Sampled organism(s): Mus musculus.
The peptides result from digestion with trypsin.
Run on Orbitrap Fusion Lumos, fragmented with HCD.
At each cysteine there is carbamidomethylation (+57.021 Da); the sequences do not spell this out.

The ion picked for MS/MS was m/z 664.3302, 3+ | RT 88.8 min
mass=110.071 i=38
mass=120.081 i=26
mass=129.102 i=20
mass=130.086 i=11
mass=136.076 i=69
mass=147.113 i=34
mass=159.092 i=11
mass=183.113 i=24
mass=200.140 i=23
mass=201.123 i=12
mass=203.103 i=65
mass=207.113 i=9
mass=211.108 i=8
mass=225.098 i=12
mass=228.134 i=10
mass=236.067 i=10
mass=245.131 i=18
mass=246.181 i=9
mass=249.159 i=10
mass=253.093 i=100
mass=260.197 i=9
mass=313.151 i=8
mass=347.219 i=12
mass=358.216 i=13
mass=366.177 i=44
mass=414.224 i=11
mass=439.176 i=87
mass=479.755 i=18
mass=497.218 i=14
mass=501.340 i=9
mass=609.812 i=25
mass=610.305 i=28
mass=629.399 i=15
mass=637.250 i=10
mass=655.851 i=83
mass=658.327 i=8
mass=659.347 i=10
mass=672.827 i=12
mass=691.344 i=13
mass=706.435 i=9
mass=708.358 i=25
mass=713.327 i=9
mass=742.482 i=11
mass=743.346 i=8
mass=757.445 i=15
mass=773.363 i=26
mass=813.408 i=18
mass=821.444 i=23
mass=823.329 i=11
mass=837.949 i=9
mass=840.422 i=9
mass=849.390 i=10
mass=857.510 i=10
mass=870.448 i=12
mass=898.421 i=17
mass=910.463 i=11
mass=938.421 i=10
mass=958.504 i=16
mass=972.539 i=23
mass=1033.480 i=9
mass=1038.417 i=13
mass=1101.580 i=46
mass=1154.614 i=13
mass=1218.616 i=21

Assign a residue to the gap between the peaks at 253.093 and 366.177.
Subtraction gives 113.084, which matches the residue mass of leucine or isoleucine (L/I) (113.084).

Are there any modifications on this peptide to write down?
Yes, the peptide is modified: oxidation on M14.

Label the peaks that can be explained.
110.071 → imm(H)
129.102 → y1-H2O
130.086 → y1-NH3
136.076 → imm(Y)
147.113 → y1
183.113 → internal LS-H2O
201.123 → internal LS
225.098 → a2
245.131 → internal LM
246.181 → y2
253.093 → b2
358.216 → internal LML
366.177 → b3
479.755 → y8++
497.218 → b4
609.812 → y10++
610.305 → b5
658.327 → precursor-H2O+++
659.347 → y11-CH4SO++
691.344 → y11++
708.358 → y6
713.327 → internal PYHLSD
743.346 → b12++
757.445 → y7-CH4SO
773.363 → b6
813.408 → y13++
821.444 → y7
958.504 → y8
1033.480 → b8
1154.614 → y10-CH4SO
1218.616 → y10

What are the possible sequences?
DHLMLYPYHLSDIM[+15.9949]VK
Conf.: near certain
Looks chimeric with: QVEDDIQQLLK, 2+, precursor 664.86. Ions: b2 228.134, y2 260.197, y4 501.340, y5 629.399, y6 742.482, y7 857.510, y8 972.539, y9 1101.580